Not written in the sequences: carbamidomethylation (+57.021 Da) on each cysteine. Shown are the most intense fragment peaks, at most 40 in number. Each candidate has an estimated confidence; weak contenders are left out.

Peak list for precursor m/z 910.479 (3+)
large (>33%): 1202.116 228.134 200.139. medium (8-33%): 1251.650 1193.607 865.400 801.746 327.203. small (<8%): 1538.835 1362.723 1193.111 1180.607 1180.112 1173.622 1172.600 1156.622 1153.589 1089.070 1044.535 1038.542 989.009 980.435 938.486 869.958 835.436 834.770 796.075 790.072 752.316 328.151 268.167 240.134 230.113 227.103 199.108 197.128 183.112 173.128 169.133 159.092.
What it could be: {"NIVPETVTHLFRITKDIGCAMTGR": "almost certain"}
Formula: C118H197N35O35S2 | From protein: Proteasome subunit alpha type-6 (Prosalpha1, Q9XZJ4) | Location: 60-83 | Precursor neutral mass: 2728.415 Da | Stretches of unproven order: N1-I2, L10-K15, G18-R24
Identified fragments: y7 752.316, y8 865.400, y9 980.435, y15²⁺ 869.958, y16²⁺ 938.486, y17²⁺ 989.009, y18²⁺ 1038.542, y19²⁺ 1089.070, y20²⁺ 1153.589, y21²⁺ 1202.116, y21³⁺ 801.746, y22³⁺ 834.770, b2 228.134, b3 327.203, y21-H2O²⁺ 1193.111, y21-NH3²⁺ 1193.607, a2 200.139, internal VP-CO 169.133, internal VP 197.128, internal PE-CO 199.108, internal PE 227.103, internal PET 328.151

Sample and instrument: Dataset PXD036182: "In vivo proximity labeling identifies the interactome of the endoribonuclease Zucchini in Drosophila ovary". Organism: Drosophila melanogaster. The sample: material: ovary; genotype: transgenic Zucchini-TurboID; treatment: bait: Zucchini-TurboID; extract: streptavidin-enriched biotinylated peptides. Digested with trypsin. The measurements used Orbitrap Eclipse as the mass spectrometer and HCD for fragmentation.